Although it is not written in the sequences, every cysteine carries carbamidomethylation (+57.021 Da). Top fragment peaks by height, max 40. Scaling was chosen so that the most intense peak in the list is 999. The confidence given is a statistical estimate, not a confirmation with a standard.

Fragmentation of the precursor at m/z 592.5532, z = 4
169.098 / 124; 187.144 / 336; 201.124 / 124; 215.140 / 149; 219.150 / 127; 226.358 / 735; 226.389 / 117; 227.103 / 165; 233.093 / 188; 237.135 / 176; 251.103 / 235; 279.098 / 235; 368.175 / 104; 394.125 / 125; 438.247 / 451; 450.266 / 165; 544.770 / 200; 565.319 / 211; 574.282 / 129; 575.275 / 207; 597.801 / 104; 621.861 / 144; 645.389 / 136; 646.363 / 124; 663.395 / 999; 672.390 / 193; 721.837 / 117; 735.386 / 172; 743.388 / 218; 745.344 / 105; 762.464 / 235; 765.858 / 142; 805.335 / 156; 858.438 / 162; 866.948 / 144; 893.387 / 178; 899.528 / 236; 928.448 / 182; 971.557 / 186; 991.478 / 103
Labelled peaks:
ion	m/z
internal TL-CO	187.144
internal TL	215.140
internal VH	237.135
a2	251.103
b2	279.098
internal MVH	368.175
b3	394.125
y4	438.247
y8++	450.266
y10++	565.319
y11++	621.861
y6-NH3	646.363
y6	663.395
y12++	672.390
y19+++	735.386
y7	762.464
y15-NH3++	858.438
y15++	866.948
b7	893.387
y8	899.528
Candidates, best first:
1. YDDLKEEMTLMVHVPKPGHK, probability 99%
PTMs: none
Monoisotopic mass: 2366.1763 Da
Error: +3.1 ppm
Backbone bonds with an ion: 12 of 19
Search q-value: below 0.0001
Species: Homo sapiens
Order taken from the database: L4-K5, M11-V12, P15-K16, P17-K20

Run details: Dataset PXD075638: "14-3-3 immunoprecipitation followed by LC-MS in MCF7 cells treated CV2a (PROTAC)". Organism: Homo sapiens. Experimental condition: strain: MCF7; material: cells; extract: pan-14-3-3 immunoprecipitation. The digest was prepared with trypsin. Instrument and fragmentation method: Orbitrap Exploris 480, HCD.